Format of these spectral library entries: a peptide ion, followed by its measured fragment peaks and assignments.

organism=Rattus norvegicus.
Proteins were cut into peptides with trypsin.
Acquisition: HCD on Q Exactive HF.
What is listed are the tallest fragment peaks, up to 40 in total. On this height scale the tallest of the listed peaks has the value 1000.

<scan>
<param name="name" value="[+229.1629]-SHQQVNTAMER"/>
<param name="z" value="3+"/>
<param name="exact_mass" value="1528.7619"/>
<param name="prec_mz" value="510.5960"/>
<mz>101.0716 110.0718 158.0917 175.1194 213.6366 217.3761 217.4032 227.6343 230.1713 236.1479 248.1803 277.6665 287.1343 291.6638 300.1778 304.2914 317.2019 341.6950 347.1809 355.6932 376.2767 382.7144 426.2668 429.2613 435.2049 454.2623 456.7448 457.2768 479.2750 489.2513 504.9247 506.2404 582.3224 607.2865 688.3959 704.3034 721.3305 803.3808 820.3979 948.4714</mz>
<intensity>711 401 134 808 216 360 271 126 311 344 248 110 138 616 432 129 170 277 159 884 103 135 201 193 186 1000 118 314 183 652 140 330 484 383 106 171 928 101 502 126</intensity>
<annotation>"Imm-Q" "Imm-H" "y1-NH3+" "y1+" "" "" "" "b2++" "cleaved tag" "" "" "" "y2-NH3+" "b3++" "" "" "b1+" "" "b4-NH3++" "b4++" "" "" "a2+" "" "y3+" "b2+" "" "" "" "" "p-NH3+++" "y4+" "b3+" "y5+" "" "y6-NH3+" "y6+" "" "y7+" ""</annotation>
</scan>
Estimated probability: 99%

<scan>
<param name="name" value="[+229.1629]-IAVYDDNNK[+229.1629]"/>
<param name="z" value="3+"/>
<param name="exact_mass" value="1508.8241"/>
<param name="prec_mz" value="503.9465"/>
<mz>102.0559 110.0717 119.0498 120.0816 136.0759 156.0776 217.2007 230.1705 248.1815 279.0969 280.6845 313.2435 330.2731 343.2543 376.2758 414.2921 433.2999 463.3080 469.2553 471.3190 473.2979 477.3264 485.3685 487.3124 490.3197 513.3609 559.3651 560.3613 562.3472 571.3682 587.3396 604.3636 609.3096 676.4344 702.3676 786.4619 791.4501 817.3954 906.4766 938.4772</mz>
<intensity>61 226 52 53 1000 81 166 603 95 125 132 97 58 182 628 547 112 243 87 57 82 51 67 81 249 876 54 216 46 59 57 98 90 138 77 60 142 73 110 62</intensity>
<annotation>"" "" "" "" "Imm-Y" "" "" "cleaved tag" "" "int(YD)" "" "" "" "b1+" "y1+" "b2+" "" "" "" "" "y2-NH3+" "" "a3+" "" "y2+" "b3+" "" "" "" "" "y3-NH3+" "y3+" "" "" "y4-NH3+" "" "b5+" "y5-NH3+" "b6+" ""</annotation>
</scan>
Estimated probability: 90%

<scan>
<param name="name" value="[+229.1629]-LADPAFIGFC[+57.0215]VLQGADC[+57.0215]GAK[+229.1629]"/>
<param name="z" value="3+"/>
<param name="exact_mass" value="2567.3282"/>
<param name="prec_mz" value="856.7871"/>
<mz>107.9674 120.0811 133.0434 230.1723 232.1118 242.1503 260.1069 274.1189 304.3076 365.1286 376.2762 386.1743 387.2037 422.7425 447.3145 479.2868 504.3342 507.7958 529.3177 581.3300 664.3670 697.4088 758.4403 779.3913 844.4780 850.4329 859.9601 907.4516 957.5585 1014.5827 1018.4812 1026.9703 1035.5074 1036.5245 1148.5936 1161.6554 1162.6447 1230.6718 1321.6790 1533.8177</mz>
<intensity>117 640 167 148 85 85 96 83 91 105 508 86 94 161 134 220 368 396 433 95 334 378 88 382 792 202 81 1000 439 309 217 99 262 138 272 197 108 145 121 83</intensity>
<annotation>"" "Imm-F" "Imm-C(cam)" "cleaved tag" "int(C[+57.0215]V-CO)" "int(LQ)" "int(C[+57.0215]V)" "" "" "int(GFC[+57.0215])" "y1+" "" "" "" "y2+" "" "y3+" "" "b3+" "" "y4+" "b5+" "" "y5+" "b6+" "y6+" "" "y7+" "b7+" "b8+" "y8-NH3+" "" "y8+" "" "y9+" "b9+" "" "" "b10+" "b12+"</annotation>
</scan>
Estimated probability: 99%

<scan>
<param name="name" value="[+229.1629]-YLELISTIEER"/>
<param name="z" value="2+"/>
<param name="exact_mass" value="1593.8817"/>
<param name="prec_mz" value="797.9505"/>
<mz>101.0713 120.0810 133.0433 136.0759 175.1192 183.1493 186.0877 213.0871 230.1706 233.1290 261.1237 304.1624 343.2549 376.2762 389.1805 393.2338 446.2038 475.3420 488.2567 490.1933 539.3777 546.3837 575.2901 635.3616 644.3055 662.3211 685.3806 697.8076 700.3963 748.4448 776.3964 800.5126 874.4009 887.4795 986.5335 1016.4778 1037.4655 1123.5081 1151.5067 1437.7725</mz>
<intensity>119 133 117 550 481 174 403 184 511 460 164 241 297 304 213 169 593 108 155 126 190 108 120 164 113 559 135 131 110 162 387 181 911 183 426 141 377 135 1000 169</intensity>
<annotation>"" "" "" "Imm-Y" "y1+" "" "" "" "cleaved tag" "" "" "y2+" "" "" "" "b1+" "" "" "" "" "" "" "" "b3+" "" "" "" "" "" "b4+" "" "" "" "" "" "" "" "" "" ""</annotation>
</scan>
Estimated probability: 99%